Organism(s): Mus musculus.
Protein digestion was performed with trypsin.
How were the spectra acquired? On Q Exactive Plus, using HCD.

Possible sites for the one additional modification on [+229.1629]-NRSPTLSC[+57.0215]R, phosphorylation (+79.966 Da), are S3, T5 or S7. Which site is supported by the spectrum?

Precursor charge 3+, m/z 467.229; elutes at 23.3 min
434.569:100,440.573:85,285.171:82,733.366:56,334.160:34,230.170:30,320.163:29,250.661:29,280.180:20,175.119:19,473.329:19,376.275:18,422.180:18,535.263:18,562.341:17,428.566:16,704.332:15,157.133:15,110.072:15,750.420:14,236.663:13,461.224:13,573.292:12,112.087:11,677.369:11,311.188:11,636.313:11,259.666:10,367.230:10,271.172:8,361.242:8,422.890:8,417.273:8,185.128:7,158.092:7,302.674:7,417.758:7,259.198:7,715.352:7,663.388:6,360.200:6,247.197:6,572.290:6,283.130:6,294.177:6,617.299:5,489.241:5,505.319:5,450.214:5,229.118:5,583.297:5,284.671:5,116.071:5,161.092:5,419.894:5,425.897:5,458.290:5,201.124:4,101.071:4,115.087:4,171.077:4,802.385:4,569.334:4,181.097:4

Looking at b3^2 at 334.160, y5 at 636.313 and y6 at 733.366, the match is with S3, not with T5. A fit to b3^2 at 334.160, y3 at 422.180 and y6 at 733.366 is obtained with S3 and not with S7. Site: S3. Peptide: [+229.1629]-NRS[+79.9663]PTLSC[+57.0215]R.

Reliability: very high
Peak identities: {"immonium R-NH3": 112.087, "y1-NH3": 158.092, "y1": 175.119, "LS internal": 201.124, "intact tag": 230.170, "b2^2": 250.661, "b3-H3PO4^2": 285.171, "b3^2": 334.160, "y3": 422.180, "p-H3PO4^3": 434.569, "p-H2O^3": 461.224, "y4": 535.263, "b3-H3PO4": 569.334, "y5": 636.313, "y6-H2O": 715.352, "y6": 733.366, "y7-H3PO4": 802.385}